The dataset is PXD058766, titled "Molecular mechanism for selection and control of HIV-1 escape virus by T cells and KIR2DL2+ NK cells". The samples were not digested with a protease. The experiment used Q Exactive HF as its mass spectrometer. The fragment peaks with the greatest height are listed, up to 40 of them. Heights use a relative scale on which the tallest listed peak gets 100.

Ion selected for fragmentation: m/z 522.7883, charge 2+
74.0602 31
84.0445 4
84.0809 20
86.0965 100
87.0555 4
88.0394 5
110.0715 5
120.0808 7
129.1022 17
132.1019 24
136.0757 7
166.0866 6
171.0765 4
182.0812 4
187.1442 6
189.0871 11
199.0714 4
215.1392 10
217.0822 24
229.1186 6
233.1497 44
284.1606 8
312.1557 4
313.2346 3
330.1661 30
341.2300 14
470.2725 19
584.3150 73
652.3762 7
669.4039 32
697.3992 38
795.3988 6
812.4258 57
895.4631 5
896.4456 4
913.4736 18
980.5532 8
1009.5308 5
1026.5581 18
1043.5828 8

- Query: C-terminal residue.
  L/I = leucine or isoleucine.

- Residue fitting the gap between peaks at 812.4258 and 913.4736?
  Here the gap is 101.0478, a match for threonine (T) with its residue mass of 101.0477.

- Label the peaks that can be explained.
  y1 +L: 132.10
y2 +T: 233.15
b3 +RAI: 341.23
b4 +E: 470.27
b5 +N: 584.32
b6 +I: 697.40
b7 +D: 812.43
b8 +T: 913.47
y2-H2O: 215.14
y3-H2O: 330.17
b7-NH3: 795.40
b8-H2O: 895.46
b8-NH3: 896.45
a3: 313.23
a6: 669.40
DT-CO internal: 189.09
DT-H2O internal: 199.07
DT internal: 217.08
ID internal: 229.12
imm. T: 74.06
imm. E-H2O: 84.04
imm. L/I: 86.10
imm. N: 87.06
imm. D: 88.04

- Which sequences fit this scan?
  {"RAIENIDTL": 0.99}

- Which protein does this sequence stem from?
  Protein phosphatase 1 regulatory subunit 7 (PPP1R7, Q15435, Homo sapiens), residues 199 to 207.